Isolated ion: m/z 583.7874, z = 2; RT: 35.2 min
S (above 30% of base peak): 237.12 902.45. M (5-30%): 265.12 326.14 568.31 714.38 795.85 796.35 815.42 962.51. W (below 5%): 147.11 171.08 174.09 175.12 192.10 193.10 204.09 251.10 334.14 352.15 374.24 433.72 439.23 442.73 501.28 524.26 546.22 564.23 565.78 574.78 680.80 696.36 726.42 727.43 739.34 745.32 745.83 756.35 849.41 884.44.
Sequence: TYSTEPNNLK
Confidence in the match: 0.99
Mass error: -1.1 ppm | Explained intensity: 76% | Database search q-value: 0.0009 | Specificity: one end was not made by the enzyme
Interpreted peaks: 147.11 -> y1, 237.12 -> a2, 251.10 -> YS internal, 265.12 -> b2, 326.14 -> PNN internal, 334.14 -> b3-H2O, 352.15 -> b3, 374.24 -> y3, 442.73 -> y8-H2O 2+, 524.26 -> y9-H2O 2+, 564.23 -> b5-H2O, 568.31 -> y5-NH3, 574.78 -> precursor-H2O 2+, 696.36 -> y6-H2O, 714.38 -> y6, 815.42 -> y7, 884.44 -> y8-H2O, 902.45 -> y8

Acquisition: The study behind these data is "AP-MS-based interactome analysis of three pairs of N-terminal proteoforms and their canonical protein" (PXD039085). The biological material was derived from Homo sapiens. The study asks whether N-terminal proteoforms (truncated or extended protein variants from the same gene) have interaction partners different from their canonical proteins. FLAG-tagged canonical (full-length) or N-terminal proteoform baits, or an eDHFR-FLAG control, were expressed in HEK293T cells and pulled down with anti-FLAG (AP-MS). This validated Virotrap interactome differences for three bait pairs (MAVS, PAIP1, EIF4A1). Recorded for this sample: strain: HEK293T; material: cells (anti-FLAG pull-down from lysate); treatment: bait PAIP1-FLAG canonical (full-length). The enzyme used for digestion was trypsin. The instrument in this experiment was Q Exactive HF; ions were fragmented by HCD.